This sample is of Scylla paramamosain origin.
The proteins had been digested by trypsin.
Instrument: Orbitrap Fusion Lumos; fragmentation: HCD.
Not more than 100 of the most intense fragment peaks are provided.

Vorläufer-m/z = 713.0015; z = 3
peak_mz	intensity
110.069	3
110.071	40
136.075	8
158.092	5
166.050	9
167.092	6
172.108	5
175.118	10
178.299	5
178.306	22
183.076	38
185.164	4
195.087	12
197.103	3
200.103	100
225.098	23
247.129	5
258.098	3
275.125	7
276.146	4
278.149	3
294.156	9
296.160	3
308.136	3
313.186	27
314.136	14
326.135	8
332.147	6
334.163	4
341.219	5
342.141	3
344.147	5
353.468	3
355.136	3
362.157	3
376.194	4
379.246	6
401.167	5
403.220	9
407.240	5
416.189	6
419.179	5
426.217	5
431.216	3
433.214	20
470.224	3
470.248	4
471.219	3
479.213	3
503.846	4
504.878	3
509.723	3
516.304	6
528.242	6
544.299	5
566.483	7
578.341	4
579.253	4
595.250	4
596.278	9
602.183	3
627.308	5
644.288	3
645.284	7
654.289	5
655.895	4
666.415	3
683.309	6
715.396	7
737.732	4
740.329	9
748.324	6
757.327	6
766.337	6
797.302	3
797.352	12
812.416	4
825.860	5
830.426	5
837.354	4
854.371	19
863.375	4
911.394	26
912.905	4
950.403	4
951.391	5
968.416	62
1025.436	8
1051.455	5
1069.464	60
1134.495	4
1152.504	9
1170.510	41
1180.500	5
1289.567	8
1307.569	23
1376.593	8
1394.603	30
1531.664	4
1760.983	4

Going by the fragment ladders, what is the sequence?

The precursor at m/z 713.0015 with charge 3+ has a neutral mass of 2135.983 Da.

From a start of water plus a proton (19.018), the y ions read from the C-terminal end:
y1 175.118: +156.100 = R
y? 376.194: +201.076 = a gap that could be N + S
y? 433.214: +57.020 = G
y? 596.278: +163.064 = Y
y? 683.309: +87.031 = S
y? 740.329: +57.020 = G
y? 797.352: +57.023 = G
y? 854.371: +57.019 = G
y? 911.394: +57.023 = G
y? 968.416: +57.022 = G
y? 1069.464: +101.048 = T
y? 1170.510: +101.046 = T
y? 1307.569: +137.059 = H
y? 1394.603: +87.034 = S
y? 1531.664: +137.061 = H
Delta (MH+ - last y): 605.33 = a stretch that the mass alone does not identify

The b ions, taken from the N-terminus, build up from a proton (1.007):
b2 200.103: +199.096 = a gap that could be A + Q
b3 313.186: +113.083 = L/I
b? 830.426: +517.240 = a stretch that the mass alone does not identify

Across the two ladders, b 313.186 to the complement of y 1531.664: 293.15 = a gap that could be H + R

These singly charged ions give only part of the sequence: {199.096}L{293.15}HSHTTGGGGGSYG{201.076}R. L = Leu or Ile.

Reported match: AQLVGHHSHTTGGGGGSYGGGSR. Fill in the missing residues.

199.096 = AQ (calculated 199.096)
293.15 = VGH (calculated 293.149)
201.076 = GGS (calculated 201.075)
Total: 2135.985 Da calculated, 2135.983 Da from the precursor.

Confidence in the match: 0.99
Explained peaks: 110.071 (immonium H); 136.075 (immonium Y); 158.092 (y1-NH3); 167.092 (int. GH-CO); 172.108 (a2); 175.118 (y1); 183.076 (b2-NH3); 195.087 (int. GH); 197.103 (int. HS-CO); 200.103 (b2); 225.098 (int. HS); 247.129 (int. HH-CO); 275.125 (int. HH); 294.156 (int. VGH); 296.160 (b3-NH3); 313.186 (b3); 332.147 (int. GHH); 341.219 (int. QLV); 362.157 (y8-NH3++); 376.194 (y4); 407.240 (int. LVGH); 416.189 (y5-NH3); 419.179 (y10-NH3++); 431.216 (int. VGHH); 433.214 (y5); 579.253 (y6-NH3); 596.278 (y6); 645.284 (y15-H2O++); 654.289 (y15++); 683.309 (y7); 740.329 (y8); 757.327 (y17-H2O++); 766.337 (y17++); 797.352 (y9); 812.416 (b8-H2O); 825.860 (y18-H2O++); 830.426 (b8); 837.354 (y10-NH3); 854.371 (y10); 863.375 (y19++); 911.394 (y11); 912.905 (y20++); 950.403 (y12-H2O); 951.391 (y12-NH3); 968.416 (y12); 1051.455 (y13-H2O); 1069.464 (y13); 1152.504 (y14-H2O); 1170.510 (y14); 1289.567 (y15-H2O); 1307.569 (y15); 1376.593 (y16-H2O); 1394.603 (y16); 1531.664 (y17)